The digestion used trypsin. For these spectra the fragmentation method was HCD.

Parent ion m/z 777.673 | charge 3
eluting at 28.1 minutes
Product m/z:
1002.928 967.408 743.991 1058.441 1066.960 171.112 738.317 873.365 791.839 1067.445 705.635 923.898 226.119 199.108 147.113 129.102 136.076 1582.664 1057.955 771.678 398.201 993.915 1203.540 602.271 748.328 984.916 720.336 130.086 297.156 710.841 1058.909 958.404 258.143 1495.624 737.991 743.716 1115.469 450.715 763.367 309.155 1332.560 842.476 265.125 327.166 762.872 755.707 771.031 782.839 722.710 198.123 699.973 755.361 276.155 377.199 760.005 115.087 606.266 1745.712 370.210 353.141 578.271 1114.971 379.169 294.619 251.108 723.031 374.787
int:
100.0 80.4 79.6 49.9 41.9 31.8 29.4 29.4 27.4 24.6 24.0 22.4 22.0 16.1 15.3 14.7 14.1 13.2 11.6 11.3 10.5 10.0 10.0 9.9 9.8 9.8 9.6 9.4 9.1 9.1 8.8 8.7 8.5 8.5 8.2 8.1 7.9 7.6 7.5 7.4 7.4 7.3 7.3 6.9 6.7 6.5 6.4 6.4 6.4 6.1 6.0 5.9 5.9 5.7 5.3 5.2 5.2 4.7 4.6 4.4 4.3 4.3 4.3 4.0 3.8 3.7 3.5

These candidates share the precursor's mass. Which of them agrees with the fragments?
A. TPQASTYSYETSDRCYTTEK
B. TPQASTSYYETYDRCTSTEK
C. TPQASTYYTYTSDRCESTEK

A

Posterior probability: 0.99
Peak labels:
129.102,y1-H2O
130.086,y1-NH3
136.076,immonium Y
147.113,y1
171.112,a2
198.123,PQ-CO internal
199.108,b2
226.119,PQ internal
258.143,y2-H2O
276.155,y2
297.156,PQA internal
309.155,b3-H2O
327.166,b3
370.210,a4
377.199,y3
398.201,b4
450.715,y7^2
602.271,y10^2
743.991,y19^3
748.328,y12^2
771.678,precursor-H2O^3
782.839,y13-H2O^2
791.839,y13^2
873.365,y14^2
923.898,y15^2
958.404,y16-H2O^2
967.408,y16^2
993.915,y17-H2O^2
1002.928,y17^2
1057.955,y18-H2O^2
1058.441,y18-NH3^2
1066.960,y18^2
1115.469,y19^2
1203.540,y10
1332.560,y11
1495.624,y12
1582.664,y13
1745.712,y14